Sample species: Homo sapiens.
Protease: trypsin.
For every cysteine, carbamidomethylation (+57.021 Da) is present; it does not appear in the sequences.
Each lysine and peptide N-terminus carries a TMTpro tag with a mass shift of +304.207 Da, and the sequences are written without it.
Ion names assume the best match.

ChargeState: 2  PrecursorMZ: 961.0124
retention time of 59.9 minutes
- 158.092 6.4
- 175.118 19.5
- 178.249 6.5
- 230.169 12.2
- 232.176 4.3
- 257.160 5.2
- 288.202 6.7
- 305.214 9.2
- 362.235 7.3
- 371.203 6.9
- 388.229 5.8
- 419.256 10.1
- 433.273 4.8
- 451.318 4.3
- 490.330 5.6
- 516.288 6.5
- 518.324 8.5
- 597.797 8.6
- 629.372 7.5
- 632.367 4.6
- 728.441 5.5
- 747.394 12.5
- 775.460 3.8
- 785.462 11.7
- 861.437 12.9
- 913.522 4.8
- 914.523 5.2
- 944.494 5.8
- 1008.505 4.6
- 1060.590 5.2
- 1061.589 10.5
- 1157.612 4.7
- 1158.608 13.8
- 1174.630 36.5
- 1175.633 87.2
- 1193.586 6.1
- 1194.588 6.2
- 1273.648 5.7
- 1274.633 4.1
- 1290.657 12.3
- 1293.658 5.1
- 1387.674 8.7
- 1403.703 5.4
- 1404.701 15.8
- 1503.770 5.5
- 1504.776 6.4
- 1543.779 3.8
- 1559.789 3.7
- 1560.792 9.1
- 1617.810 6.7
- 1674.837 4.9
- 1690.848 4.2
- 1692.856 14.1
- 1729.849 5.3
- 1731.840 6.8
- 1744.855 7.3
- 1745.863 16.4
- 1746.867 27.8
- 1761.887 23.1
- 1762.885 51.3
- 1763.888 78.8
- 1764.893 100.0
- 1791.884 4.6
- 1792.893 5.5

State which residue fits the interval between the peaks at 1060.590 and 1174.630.
Observed difference: 114.040. Matching residue: asparagine (N). Residue mass: 114.043.

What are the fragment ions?
175.12 = y1, 388.23 = y3, 516.29 = y4, 629.37 = y5, 728.44 = y6, 785.46 = y7, 913.52 = y8, 1060.59 = y9, 1174.63 = y10, 1403.70 = y12, 1559.79 = y14, 362.24 = b1, 419.26 = b2, 518.32 = b3, 632.37 = b4, 747.39 = b5, 861.44 = b6, 1008.51 = b7, 1193.59 = b9, 158.09 = y1-NH3, 257.16 = y2-NH3, 371.20 = y3-NH3, 1157.61 = y10-NH3, 1274.63 = b10-H2O, 490.33 = a3, 305.21 = whole tag, 914.52 = y8 iso1, 1194.59 = b9 iso1

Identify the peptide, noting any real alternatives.
GGVNDNFQGVLQNVR (prob. 0.99)